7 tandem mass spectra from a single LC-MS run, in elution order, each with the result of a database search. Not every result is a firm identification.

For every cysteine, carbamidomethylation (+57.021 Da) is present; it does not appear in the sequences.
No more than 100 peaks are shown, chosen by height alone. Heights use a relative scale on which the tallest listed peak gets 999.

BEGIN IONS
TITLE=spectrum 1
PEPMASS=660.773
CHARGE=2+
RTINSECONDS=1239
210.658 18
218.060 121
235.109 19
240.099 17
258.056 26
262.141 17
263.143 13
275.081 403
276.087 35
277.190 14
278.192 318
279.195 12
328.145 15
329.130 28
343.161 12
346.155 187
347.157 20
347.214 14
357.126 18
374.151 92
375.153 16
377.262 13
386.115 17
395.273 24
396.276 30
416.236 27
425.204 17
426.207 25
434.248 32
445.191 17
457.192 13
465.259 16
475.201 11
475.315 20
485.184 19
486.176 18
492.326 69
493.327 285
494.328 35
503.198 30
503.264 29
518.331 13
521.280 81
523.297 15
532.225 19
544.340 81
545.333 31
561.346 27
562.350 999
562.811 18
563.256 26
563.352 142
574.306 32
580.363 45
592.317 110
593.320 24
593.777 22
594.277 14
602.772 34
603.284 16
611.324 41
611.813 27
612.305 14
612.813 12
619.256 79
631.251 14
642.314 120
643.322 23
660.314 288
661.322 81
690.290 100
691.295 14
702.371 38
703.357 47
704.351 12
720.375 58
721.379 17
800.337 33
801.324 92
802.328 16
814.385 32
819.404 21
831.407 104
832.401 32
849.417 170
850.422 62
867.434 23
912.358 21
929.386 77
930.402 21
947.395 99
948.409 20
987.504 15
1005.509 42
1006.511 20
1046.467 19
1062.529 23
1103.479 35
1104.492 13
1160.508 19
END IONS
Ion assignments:
b2	218.060
b3	275.081
b3 13C	276.087
y2	278.192
y2 13C	279.195
int. GGVE	343.161
a4	346.155
a4 13C	347.157
y3-H3PO4	347.214
b4	374.151
b4 13C	375.153
y4-H3PO4	434.248
y3	445.191
a5	475.201
b5-H2O	485.184
b5	503.198
y10-H3PO4²⁺	503.264
y5-H3PO4	521.280
y4	532.225
y6-H3PO4	592.317
y6-H3PO4 13C	593.320
y5	619.256
b6	631.251
y6	690.290
y6 13C	691.295
y7-H3PO4	720.375
y7-H3PO4 13C	721.379
y7-H2O	800.337
y7-NH3	801.324
y7-NH3 13C	802.328
y8-H3PO4	849.417
y8-H3PO4 13C	850.422
y8-H2O	929.386
y8	947.395
y10-H3PO4	1005.509
y10-H3PO4 13C	1006.511
y9	1046.467
y11-H3PO4	1062.529
y10	1103.479
y10 13C	1104.492
y11	1160.508
Match: CGGVEQASSS(+79.97)PR(+6.02) (99%)
Mods: phosphorylation on S10 and a heavy SILAC label on R12 | Intensity explained: 44% | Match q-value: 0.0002 | Order not shown by the fragments: P11-R12

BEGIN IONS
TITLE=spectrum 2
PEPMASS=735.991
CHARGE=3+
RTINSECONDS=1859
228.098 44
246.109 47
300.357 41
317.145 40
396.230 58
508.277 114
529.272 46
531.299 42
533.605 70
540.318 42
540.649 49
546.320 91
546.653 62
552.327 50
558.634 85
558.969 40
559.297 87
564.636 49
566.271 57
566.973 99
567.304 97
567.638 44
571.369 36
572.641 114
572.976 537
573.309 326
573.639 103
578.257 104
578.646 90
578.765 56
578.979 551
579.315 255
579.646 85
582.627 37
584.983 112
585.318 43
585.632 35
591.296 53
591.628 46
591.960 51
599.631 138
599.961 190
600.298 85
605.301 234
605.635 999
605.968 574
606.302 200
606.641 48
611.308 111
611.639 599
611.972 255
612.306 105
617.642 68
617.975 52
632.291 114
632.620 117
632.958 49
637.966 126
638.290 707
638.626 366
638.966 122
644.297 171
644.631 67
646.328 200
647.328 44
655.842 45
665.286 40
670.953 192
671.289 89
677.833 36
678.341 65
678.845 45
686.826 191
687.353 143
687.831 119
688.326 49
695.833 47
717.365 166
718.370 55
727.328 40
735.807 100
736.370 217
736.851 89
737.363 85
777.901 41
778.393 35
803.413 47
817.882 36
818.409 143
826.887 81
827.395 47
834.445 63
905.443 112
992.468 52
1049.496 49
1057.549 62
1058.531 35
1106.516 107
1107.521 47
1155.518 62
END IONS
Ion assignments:
y4	396.230
y5	559.297
y6	646.328
y6 13C	647.328
y7	717.365
y7 13C	718.370
y8	818.409
y9	905.443
y10	992.468
y11	1049.496
y12	1106.516
y12 13C	1107.521
Match: EDK(+4.03)S(+79.97)PETGTAGGSSTASYSAGR(+6.02) (80%)

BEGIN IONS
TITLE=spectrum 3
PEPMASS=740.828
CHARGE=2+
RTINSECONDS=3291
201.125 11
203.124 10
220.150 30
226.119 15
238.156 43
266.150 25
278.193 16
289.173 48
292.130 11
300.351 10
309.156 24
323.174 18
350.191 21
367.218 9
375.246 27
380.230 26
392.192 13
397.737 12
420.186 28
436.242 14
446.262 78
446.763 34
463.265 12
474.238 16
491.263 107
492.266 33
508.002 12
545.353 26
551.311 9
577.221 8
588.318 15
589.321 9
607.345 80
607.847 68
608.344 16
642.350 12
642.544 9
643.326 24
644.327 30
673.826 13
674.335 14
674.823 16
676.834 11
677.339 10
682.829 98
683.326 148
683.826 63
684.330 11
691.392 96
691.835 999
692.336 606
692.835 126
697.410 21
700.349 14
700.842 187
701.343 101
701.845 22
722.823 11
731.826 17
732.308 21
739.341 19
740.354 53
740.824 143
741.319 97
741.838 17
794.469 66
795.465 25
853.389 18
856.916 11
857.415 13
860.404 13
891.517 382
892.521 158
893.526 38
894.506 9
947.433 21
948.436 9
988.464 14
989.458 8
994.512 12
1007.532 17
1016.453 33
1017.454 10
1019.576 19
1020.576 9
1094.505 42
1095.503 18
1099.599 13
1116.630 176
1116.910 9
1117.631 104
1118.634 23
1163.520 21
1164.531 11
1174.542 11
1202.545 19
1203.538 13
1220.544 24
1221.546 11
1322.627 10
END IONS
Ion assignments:
b2-NH3	203.124
b2	220.150
b3-H3PO4	289.173
y2-NH3	350.191
y2	367.218
b4-H3PO4	436.242
y4	644.327
p-H3PO4²⁺	691.835
p-H3PO4²⁺ 13C	692.336
p-H3PO4²⁺ 13C2	692.835
p-H2O²⁺	731.826
p-NH3²⁺	732.308
p²⁺	740.824
b8-H3PO4	853.389
y6	860.404
y7	947.433
y7 13C	948.436
b9-H3PO4	1016.453
b9-H3PO4 13C	1017.454
y8	1094.505
y8 13C	1095.503
y9-H3PO4	1163.520
y9-H3PO4 13C	1164.531
b10-H3PO4	1202.545
b10-H3PO4 13C	1203.538
y10-H3PO4	1220.544
y10-H3PO4 13C	1221.546
Match: R(+6.02)GS(+79.97)FSSENYWR(+6.02) (99%)
Mods: a heavy SILAC label on R1, phosphorylation on S3 and a heavy SILAC label on R11 | Intensity explained: 44% | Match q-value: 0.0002 | Order not shown by the fragments: R1-G2, S6-E7, N8-Y9, W10-R11

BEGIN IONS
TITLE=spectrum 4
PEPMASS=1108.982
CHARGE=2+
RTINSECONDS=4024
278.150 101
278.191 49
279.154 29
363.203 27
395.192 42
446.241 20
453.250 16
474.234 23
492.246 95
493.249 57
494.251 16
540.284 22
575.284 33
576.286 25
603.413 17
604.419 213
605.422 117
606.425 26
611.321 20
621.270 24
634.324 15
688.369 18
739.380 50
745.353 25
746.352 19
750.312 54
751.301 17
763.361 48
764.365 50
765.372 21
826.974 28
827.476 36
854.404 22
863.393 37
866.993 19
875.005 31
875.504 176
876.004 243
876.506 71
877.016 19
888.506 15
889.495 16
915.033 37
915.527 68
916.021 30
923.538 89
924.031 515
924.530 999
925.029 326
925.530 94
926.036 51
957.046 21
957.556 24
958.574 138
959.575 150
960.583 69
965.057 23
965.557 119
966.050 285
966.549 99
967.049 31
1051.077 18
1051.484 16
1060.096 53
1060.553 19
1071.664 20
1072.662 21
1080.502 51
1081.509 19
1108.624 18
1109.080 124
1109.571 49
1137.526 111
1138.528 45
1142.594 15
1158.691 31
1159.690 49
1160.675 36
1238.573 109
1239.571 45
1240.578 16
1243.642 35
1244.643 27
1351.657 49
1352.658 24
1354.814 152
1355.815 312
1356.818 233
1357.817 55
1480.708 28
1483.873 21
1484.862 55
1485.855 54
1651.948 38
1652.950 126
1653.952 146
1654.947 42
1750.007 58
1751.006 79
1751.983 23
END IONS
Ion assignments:
b4-H3PO4	395.192
y5	453.250
b5-H3PO4	492.246
b5-H3PO4 13C	493.249
b5-H3PO4 13C2	494.251
y6	540.284
y7	611.321
y9	739.380
y10	854.404
y12	1080.502
y12 13C	1081.509
y13	1137.526
y13 13C	1138.528
y14	1238.573
y14 13C	1239.571
y14 13C2	1240.578
y15	1351.657
y15 13C	1352.658
y16	1480.708
Match: EPVS(+79.97)PM(+15.99)ELTGPEDGAASSGAGR(+6.02) (90%)
Mods: phosphorylation on S4, oxidation on M6 and a heavy SILAC label on R22 | Intensity explained: 11% | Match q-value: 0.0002 | Order not shown by the fragments: E1-M6, P11-E12, G14-A15, S18-R22

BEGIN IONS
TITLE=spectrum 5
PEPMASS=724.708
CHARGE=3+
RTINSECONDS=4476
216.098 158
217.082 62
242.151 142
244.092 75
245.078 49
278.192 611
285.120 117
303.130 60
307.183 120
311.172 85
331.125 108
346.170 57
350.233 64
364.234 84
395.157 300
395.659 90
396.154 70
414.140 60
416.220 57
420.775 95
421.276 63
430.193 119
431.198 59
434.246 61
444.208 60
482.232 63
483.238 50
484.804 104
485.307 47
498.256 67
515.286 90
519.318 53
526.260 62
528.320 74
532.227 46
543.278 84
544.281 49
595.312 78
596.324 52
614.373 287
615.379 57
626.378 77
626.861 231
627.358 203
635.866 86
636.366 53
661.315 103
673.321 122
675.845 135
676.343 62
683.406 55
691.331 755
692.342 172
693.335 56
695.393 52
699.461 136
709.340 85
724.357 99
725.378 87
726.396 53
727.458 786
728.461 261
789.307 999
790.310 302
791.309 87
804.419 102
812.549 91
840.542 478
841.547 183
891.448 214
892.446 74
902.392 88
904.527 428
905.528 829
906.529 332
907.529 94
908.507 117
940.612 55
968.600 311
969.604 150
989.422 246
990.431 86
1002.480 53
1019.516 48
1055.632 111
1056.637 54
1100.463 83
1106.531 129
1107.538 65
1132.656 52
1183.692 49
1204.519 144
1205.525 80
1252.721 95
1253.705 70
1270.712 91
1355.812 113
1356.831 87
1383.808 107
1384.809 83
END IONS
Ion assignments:
int. QS	216.098
int. LQ	242.151
y2	278.192
int. SQS-H2O	285.120
int. SQS	303.130
b3	307.183
y6-H3PO4²⁺	346.170
b7²⁺	364.234
y6²⁺	395.157
y6²⁺ 13C	395.659
b8²⁺	420.775
b8²⁺ 13C	421.276
y4-H3PO4	434.246
b9²⁺	484.804
b9²⁺ 13C	485.307
b10-H2O²⁺	519.318
b10²⁺	528.320
y4	532.227
b6	614.373
b6 13C	615.379
b12-H2O²⁺	626.861
b12-H2O²⁺ 13C	627.358
b12²⁺	635.866
b12²⁺ 13C	636.366
b13-H2O²⁺	683.406
y6-H3PO4	691.331
a7	699.461
b7	727.458
b7 13C	728.461
y6	789.307
y6 13C	790.310
y6 13C2	791.309
y7-H3PO4	804.419
a8	812.549
b8	840.542
b8 13C	841.547
y8-H3PO4	891.448
y8-H3PO4 13C	892.446
y7	902.392
a9	940.612
b9	968.600
b9 13C	969.604
y8	989.422
y8 13C	990.431
b10	1055.632
b10 13C	1056.637
y9-NH3	1100.463
y10-H3PO4	1106.531
y10-H3PO4 13C	1107.538
b11	1183.692
y10	1204.519
y10 13C	1205.525
b12-H2O	1252.721
b12-NH3	1253.705
b12	1270.712
a13	1355.812
b13	1383.808
b13 13C	1384.809
Match: GSR(+6.02)PPLILQSQSLPCSS(+79.97)PR(+6.02) (90%); GSR(+6.02)PPLILQSQSLPCS(+79.97)SPR(+6.02) (10%)
These differ only in where the modification sits.
Mods: a heavy SILAC label on R3, phosphorylation on S17 and a heavy SILAC label on R19 | Intensity explained: 68% | Order not shown by the fragments: G1-R3, P4-L6, P14-C15, S16-S17, P18-R19

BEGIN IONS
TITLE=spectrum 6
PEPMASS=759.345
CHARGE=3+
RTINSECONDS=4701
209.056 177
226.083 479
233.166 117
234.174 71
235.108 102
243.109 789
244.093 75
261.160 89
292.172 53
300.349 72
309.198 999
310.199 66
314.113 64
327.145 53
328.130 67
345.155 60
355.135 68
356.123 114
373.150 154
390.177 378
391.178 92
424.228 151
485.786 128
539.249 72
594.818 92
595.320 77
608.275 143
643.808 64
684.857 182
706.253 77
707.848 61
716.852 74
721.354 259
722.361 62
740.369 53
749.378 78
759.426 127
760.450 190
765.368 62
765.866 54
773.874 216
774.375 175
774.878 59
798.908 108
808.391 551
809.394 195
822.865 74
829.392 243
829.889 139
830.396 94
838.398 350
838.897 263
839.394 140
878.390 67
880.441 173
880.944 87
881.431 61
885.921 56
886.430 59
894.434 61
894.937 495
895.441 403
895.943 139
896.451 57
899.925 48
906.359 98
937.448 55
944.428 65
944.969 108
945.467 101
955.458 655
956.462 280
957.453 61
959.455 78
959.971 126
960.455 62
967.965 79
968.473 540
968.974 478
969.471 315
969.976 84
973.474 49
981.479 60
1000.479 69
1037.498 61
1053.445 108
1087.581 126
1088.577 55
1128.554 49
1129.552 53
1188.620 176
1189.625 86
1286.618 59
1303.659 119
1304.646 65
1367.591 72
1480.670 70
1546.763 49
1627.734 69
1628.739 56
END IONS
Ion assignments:
b2-NH3	226.083
int. FL-CO	233.166
int. TK(+4.03)	234.174
int. FS	235.108
b2	243.109
int. EN	244.093
int. FL	261.160
y2-NH3	292.172
y2	309.198
y2 13C	310.199
b3-NH3	373.150
b3	390.177
b3 13C	391.178
y3	424.228
y4	539.249
y10-H3PO4²⁺	594.818
y10-H3PO4²⁺ 13C	595.320
y5-H3PO4	608.275
y10²⁺	643.808
y5	706.253
y12-H3PO4²⁺	716.852
y6-H3PO4	721.354
y6-H3PO4 13C	722.361
y13-H3PO4²⁺	773.874
y13-H3PO4²⁺ 13C	774.375
y13-H3PO4²⁺ 13C2	774.878
y7-H3PO4	808.391
y7-H3PO4 13C	809.394
y13²⁺	822.865
y14-H3PO4²⁺	838.398
y14-H3PO4²⁺ 13C	838.897
y14-H3PO4²⁺ 13C2	839.394
y14-H2O²⁺	878.390
y15-H3PO4²⁺	894.937
y15-H3PO4²⁺ 13C	895.441
y15-H3PO4²⁺ 13C2	895.943
y15-H3PO4²⁺ 13C3	896.451
y7	906.359
y8-H3PO4	955.458
y8-H3PO4 13C	956.462
y16-H3PO4²⁺	968.473
y16-H3PO4²⁺ 13C	968.974
y16-H3PO4²⁺ 13C2	969.471
y16-H3PO4²⁺ 13C3	969.976
y8	1053.445
y9-H3PO4	1087.581
y9-H3PO4 13C	1088.577
y10-H3PO4	1188.620
y10-H3PO4 13C	1189.625
y10	1286.618
y11-H3PO4	1303.659
y13-H3PO4	1546.763
Match: NQFLENEDTK(+4.03)FSLS(+79.97)DDQR(+6.02) (99%)
Mods: a SILAC label on K10, phosphorylation on S14 and a heavy SILAC label on R18 | Intensity explained: 73% | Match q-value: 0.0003 | Order not shown by the fragments: N1-Q2, L4-E5, N6-D8, T9-K10, S12-L13, Q17-R18

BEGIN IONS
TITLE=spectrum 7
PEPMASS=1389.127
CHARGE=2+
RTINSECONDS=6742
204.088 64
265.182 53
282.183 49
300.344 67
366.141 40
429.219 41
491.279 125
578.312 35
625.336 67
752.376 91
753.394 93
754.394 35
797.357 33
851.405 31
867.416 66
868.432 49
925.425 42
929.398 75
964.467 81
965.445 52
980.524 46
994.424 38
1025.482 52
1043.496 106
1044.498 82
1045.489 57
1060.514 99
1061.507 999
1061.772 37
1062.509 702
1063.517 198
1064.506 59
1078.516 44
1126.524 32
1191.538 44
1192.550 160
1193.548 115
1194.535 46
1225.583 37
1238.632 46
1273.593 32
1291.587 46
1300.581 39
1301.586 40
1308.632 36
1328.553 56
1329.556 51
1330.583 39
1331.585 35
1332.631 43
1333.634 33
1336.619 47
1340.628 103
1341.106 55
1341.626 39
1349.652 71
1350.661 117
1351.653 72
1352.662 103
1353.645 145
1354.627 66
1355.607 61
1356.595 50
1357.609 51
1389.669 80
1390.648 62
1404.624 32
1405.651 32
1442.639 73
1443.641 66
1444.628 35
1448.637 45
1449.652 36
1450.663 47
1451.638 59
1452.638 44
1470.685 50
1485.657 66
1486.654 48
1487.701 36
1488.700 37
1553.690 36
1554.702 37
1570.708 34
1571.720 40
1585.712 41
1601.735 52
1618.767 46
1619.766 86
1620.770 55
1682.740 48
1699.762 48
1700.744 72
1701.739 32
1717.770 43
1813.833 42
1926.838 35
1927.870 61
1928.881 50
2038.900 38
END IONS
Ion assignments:
y2	265.182
b4-H3PO4	429.219
y4	491.279
y5	578.312
b6-H3PO4	625.336
y7	752.376
b7-H3PO4	753.394
b7-H3PO4 13C	754.394
y8	867.416
y9	964.467
b9-H3PO4	980.524
y10-H2O	1043.496
y10-H2O 13C	1044.498
b9-H2O	1060.514
y10	1061.507
y10 13C	1062.509
y10 13C2	1063.517
b9	1078.516
y11	1192.550
y11 13C	1193.548
y12	1355.607
b12-H2O	1404.624
y13	1442.639
y13 13C	1443.641
b13-H3PO4	1487.701
b13-H3PO4 13C	1488.700
y14-NH3	1553.690
y14-NH3 13C	1554.702
y14	1570.708
y14 13C	1571.720
b13	1585.712
b14-H3PO4	1618.767
b14-H3PO4 13C	1619.766
b14-H3PO4 13C2	1620.770
y15-NH3	1682.740
y15	1699.762
b15	1813.833
y17	1926.838
b17-H3PO4	1927.870
b17-H3PO4 13C	1928.881
Match: TLMT(+79.97)PVQNLEQSYMPPDSSSPENK(+4.03) (95%)
Mods: phosphorylation on T4 and a SILAC label on K24 | Intensity explained: 57% | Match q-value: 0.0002 | Order not shown by the fragments: T1-Q7, N8-L9, P21-E22, N23-K24

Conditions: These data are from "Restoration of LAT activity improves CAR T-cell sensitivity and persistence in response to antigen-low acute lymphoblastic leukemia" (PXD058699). The material is from Homo sapiens. Conditions of this sample: strain: Jurkat (CD22BBz CAR clone) co-incubated with NALM6; material: cells; time: 15 min co-incubation; extract: phosphopeptides (TiO2 and Fe-NTA enrichment); fraction: high pH fraction 11. Digestion enzyme: trypsin. Instrument: Q Exactive HF-X, HCD.